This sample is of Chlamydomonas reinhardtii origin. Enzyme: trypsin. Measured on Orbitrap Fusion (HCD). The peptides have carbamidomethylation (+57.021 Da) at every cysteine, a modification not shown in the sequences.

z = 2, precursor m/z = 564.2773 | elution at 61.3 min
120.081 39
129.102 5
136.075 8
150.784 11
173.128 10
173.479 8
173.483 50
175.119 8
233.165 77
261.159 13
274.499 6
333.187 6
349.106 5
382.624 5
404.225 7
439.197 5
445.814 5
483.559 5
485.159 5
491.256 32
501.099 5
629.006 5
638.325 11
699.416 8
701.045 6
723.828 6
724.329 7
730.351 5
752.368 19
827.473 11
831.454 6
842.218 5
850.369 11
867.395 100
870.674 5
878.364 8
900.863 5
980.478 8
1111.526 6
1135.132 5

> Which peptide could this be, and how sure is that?
FIDNFSAGTR
Conf.: near certain

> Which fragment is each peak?
120.081 imm. F | 175.119 y1 | 233.165 a2 | 261.159 b2 | 333.187 y3 | 404.225 y4 | 491.256 y5 | 638.325 y6 | 724.329 b6 | 752.368 y7 | 850.369 y8-17 | 867.395 y8 | 980.478 y9

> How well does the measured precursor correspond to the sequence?
Referenced to the computed m/z of 564.2776, the error is -0.6 ppm.